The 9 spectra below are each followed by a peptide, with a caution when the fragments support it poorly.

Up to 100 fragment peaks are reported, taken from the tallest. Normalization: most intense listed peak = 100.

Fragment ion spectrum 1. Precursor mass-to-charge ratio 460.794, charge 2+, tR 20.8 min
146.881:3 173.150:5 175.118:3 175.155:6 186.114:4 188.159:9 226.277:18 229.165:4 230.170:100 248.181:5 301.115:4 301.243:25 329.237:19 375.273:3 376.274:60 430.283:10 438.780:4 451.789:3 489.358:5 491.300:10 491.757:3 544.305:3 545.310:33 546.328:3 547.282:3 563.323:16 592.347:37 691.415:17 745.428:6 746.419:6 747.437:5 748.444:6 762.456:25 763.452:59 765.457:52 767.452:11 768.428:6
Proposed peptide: not identified

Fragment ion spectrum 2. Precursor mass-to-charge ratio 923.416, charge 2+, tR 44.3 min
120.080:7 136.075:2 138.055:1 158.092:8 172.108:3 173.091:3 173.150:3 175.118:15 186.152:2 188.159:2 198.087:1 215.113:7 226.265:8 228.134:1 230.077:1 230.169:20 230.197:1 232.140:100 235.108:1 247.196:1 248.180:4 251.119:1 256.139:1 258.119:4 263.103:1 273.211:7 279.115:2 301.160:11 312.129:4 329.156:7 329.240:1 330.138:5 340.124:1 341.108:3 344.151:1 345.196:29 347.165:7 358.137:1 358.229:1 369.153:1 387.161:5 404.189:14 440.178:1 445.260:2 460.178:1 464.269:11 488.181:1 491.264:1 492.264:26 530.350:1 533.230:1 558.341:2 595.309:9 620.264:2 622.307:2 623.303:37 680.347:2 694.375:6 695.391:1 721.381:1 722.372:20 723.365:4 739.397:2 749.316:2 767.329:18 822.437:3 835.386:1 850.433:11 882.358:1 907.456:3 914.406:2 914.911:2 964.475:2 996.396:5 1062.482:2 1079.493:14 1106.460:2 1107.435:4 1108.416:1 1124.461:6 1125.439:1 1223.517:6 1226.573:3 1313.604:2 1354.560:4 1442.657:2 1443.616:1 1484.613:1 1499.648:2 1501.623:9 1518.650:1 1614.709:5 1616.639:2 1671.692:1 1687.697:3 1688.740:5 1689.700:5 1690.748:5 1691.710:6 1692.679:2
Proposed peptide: no confident match

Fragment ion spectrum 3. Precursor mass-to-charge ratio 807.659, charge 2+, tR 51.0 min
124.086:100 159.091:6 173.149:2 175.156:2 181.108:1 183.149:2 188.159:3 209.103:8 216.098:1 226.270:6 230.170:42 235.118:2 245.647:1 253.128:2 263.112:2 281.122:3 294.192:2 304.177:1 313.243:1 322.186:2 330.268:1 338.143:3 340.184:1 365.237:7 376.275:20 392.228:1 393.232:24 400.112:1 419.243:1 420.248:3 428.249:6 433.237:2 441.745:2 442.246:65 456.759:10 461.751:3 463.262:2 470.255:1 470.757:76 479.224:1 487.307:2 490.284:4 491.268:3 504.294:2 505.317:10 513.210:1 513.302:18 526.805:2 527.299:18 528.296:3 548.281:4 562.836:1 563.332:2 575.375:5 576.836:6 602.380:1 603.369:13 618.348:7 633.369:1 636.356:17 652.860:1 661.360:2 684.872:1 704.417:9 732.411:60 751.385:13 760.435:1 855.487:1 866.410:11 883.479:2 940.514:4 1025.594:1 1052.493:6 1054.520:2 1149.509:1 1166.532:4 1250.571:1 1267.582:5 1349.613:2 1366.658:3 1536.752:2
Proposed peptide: no confident match

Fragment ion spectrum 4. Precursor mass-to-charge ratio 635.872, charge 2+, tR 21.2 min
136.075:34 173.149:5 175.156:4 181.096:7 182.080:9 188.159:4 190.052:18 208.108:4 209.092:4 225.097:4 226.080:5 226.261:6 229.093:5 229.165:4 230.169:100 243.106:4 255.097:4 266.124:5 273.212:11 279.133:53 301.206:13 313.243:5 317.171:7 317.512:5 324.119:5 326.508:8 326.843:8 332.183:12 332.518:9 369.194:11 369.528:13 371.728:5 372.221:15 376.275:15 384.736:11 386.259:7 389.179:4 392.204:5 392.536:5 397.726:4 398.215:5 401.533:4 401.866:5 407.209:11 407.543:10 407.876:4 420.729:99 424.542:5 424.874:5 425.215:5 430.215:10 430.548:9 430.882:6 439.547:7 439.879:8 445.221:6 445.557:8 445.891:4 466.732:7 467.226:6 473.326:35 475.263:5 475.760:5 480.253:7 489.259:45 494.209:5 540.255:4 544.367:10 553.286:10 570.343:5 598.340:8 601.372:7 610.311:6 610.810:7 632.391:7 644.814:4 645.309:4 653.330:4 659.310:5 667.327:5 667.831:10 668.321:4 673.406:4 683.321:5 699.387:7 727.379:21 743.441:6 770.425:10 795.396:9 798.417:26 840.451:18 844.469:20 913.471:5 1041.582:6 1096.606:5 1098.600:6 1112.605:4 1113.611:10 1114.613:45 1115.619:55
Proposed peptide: [+229.1629]-EAPAEAPK[+229.1629]
ID confidence: low
Marked peaks: whole tag = 230.169; y1 = 376.275; y2 = 473.326; y3 = 544.367; a4 = 570.343; b4 = 598.340; y4 = 673.406; a5 = 699.387; b5 = 727.379; a6 = 770.425; b6 = 798.417

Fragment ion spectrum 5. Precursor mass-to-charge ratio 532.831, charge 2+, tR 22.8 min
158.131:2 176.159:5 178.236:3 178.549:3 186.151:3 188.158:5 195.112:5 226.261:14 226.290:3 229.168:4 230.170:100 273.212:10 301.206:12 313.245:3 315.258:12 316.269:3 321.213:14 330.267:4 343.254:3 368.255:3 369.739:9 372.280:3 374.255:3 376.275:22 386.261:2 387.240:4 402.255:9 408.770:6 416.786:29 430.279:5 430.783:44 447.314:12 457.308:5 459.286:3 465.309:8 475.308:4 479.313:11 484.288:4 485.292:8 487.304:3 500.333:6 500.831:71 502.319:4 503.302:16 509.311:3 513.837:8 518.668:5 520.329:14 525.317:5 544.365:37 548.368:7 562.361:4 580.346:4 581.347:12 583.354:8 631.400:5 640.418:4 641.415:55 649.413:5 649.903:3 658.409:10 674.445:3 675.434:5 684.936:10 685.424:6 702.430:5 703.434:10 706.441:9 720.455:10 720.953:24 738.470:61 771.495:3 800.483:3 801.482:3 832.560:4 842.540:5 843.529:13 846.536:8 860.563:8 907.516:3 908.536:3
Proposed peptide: unknown

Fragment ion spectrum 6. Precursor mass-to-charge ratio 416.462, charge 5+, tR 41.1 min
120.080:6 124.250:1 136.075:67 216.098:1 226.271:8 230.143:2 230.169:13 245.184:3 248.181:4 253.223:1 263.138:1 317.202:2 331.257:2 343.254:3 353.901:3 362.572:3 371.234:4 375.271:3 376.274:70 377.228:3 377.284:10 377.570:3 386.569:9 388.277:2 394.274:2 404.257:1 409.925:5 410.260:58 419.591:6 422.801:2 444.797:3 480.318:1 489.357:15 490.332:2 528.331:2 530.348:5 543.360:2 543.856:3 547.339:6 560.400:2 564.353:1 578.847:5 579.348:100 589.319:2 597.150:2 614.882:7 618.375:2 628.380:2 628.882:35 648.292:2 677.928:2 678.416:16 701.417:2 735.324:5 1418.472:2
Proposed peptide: not identified

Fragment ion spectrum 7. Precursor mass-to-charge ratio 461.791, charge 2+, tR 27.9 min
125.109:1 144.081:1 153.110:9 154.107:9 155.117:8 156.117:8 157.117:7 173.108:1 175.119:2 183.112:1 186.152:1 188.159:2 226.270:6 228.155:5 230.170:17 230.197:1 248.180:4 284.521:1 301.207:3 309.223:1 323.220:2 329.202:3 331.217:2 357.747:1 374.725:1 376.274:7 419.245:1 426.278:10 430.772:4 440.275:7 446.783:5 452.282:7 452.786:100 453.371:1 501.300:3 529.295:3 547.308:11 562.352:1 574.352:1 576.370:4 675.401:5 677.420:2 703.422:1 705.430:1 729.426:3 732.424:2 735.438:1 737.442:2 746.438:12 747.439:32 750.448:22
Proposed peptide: unknown

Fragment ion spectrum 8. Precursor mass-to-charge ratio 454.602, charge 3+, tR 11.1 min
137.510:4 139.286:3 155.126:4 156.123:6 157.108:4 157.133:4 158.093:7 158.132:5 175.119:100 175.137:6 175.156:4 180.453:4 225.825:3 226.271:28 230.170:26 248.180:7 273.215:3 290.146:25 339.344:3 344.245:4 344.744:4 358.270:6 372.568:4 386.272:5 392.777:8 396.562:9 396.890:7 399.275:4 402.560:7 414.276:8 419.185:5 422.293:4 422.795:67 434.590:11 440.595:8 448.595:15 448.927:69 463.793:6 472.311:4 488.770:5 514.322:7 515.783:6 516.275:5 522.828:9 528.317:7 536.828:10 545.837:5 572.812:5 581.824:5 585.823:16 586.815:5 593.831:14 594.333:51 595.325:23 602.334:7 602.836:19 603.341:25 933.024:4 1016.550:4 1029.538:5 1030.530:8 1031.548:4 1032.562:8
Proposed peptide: [+229.1629]-RK[+229.1629]AEEDR
ID confidence: very low
Marked peaks: y1-H2O = 157.108; y1-NH3 = 158.093; y1 = 175.119; whole tag = 230.170; y2 = 290.146; a1 = 358.270; b1 = 386.272; b3-NH3^2 = 399.275; y3 = 419.185; p-H2O^3 = 448.595; p-NH3^3 = 448.927; b4-NH3^2 = 463.793; b4^2 = 472.311; y6^2 = 488.770; b5-NH3^2 = 528.317; b5^2 = 536.828; b6-NH3^2 = 585.823; b6^2 = 594.333

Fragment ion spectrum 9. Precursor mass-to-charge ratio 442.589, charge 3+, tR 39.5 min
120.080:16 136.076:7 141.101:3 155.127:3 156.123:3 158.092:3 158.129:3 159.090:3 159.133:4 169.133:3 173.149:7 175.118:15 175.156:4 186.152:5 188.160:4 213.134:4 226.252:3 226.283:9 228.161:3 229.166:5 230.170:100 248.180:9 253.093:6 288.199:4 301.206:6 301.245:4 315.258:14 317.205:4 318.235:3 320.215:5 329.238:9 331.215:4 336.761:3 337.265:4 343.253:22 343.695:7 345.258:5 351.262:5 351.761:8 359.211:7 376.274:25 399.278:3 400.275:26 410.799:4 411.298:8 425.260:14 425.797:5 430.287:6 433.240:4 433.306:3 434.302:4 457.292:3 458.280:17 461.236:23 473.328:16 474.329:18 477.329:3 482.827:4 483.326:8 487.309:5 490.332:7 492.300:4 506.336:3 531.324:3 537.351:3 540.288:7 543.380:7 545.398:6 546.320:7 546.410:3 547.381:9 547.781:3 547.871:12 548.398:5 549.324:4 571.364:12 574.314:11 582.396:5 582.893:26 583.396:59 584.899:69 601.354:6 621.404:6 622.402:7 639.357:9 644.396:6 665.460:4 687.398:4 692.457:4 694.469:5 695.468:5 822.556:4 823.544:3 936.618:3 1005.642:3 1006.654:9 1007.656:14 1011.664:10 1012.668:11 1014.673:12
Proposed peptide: [+229.1629]-AC[+57.0215]ILVDHLR
ID confidence: fairly high
Marked peaks: y1-NH3 = 158.092; y1 = 175.118; y3^2 = 213.134; whole tag = 230.170; y2 = 288.199; b1 = 301.206; y3 = 425.260; a2 = 433.240; b2 = 461.236; y4 = 540.288; a3 = 546.320; b3 = 574.314; y5 = 639.357; b4 = 687.398

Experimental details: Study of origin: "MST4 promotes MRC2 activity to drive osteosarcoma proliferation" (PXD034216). The sample derives from Homo sapiens. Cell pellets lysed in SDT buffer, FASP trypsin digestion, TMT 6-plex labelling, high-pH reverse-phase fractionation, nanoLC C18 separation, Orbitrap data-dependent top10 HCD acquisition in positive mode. Experimental condition: strain: SaOS-2; material: osteosarcoma cells; tmt mix: MST4 overexpression and empty vector control, three replicates each. Proteins were subjected to digestion with trypsin. Mass spectrometer Orbitrap Fusion, fragmentation HCD.